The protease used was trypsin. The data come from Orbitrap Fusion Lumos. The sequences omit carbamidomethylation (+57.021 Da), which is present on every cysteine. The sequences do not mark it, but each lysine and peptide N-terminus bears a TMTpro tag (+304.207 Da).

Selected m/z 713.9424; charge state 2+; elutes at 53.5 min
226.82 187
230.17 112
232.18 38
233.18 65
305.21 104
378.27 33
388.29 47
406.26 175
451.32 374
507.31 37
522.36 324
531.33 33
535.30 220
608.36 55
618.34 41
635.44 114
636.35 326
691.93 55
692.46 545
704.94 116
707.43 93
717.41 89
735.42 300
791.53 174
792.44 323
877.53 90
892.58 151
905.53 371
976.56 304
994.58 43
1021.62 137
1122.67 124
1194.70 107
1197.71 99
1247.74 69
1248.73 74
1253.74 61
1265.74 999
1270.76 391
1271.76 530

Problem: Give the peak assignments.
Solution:
305.21  whole tag
378.27  a1
406.26  b1
451.32  y1
507.31  a2
522.36  y2
535.30  b2
608.36  a3
618.34  b3-H2O
635.44  y3
636.35  b3
692.46  y4
704.94  precursor-H2O++
707.43  a4
717.41  b4-H2O
735.42  b4
791.53  y5
792.44  b5
877.53  a6
892.58  y6
905.53  b6
976.56  b7
1021.62  y7

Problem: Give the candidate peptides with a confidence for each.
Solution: TETVGLAK
Probability correct: 99%
Other candidates: none found

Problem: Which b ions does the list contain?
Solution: b1, b2, b3, b4, b5, b6 and b7.

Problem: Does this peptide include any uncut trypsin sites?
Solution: It has none.

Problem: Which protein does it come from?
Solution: YusX protein (yusX, Q6MHE7), residues 197 to 204.